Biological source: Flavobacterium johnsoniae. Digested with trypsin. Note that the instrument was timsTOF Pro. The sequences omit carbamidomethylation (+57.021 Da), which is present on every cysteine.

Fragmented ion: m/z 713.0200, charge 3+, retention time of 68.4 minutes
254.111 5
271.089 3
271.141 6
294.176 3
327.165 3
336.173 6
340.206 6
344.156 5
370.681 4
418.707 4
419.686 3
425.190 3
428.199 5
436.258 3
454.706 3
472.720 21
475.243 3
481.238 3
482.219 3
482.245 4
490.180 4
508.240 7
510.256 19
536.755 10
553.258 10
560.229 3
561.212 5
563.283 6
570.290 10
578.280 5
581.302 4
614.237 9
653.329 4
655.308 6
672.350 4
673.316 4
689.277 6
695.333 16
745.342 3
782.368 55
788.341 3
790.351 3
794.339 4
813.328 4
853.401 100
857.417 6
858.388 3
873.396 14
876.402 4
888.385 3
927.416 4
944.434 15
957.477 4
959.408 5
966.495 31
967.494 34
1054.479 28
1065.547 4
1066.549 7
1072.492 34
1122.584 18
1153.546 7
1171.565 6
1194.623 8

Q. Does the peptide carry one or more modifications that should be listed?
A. The answer is no.

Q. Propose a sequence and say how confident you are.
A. QAAIDATSDAAGVLASNADTFK 0.99

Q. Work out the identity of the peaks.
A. y8 (853.401) | y7 (782.368) | y9 iso1 (967.494) | b12 (1072.492) | y9 (966.495) | b12-H2O (1054.479) | y4 (510.256) | y11 (1122.584) | y6 (695.333) | b10 (944.434) | b9 (873.396) | b6 (570.290) | b6-NH3 (553.258) | b13-H2O (1153.546) | y5-H2O (563.283) | b3 (271.141) | b13 (1171.565) | b3-NH3 (254.111) | internal-ASNA (344.156) | b10-NH3 (927.416) | y5 (581.302) | y10 (1065.547) | b7-H2O (653.329) | b5-NH3 (482.219) | y2 (294.176) | y9-NH3++ (475.243) | b5-H2O (481.238)

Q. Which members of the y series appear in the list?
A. y2, y4, y5, y6, y7, y8, y9, y10 and y11.

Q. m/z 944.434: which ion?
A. You are looking at b10 at m/z 944.434, which corresponds to the first 10 residues (QAAIDATSDA), charge 1+.

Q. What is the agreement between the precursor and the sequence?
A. The calculated m/z equals 713.0184; accordingly, the error equals +2.2 ppm.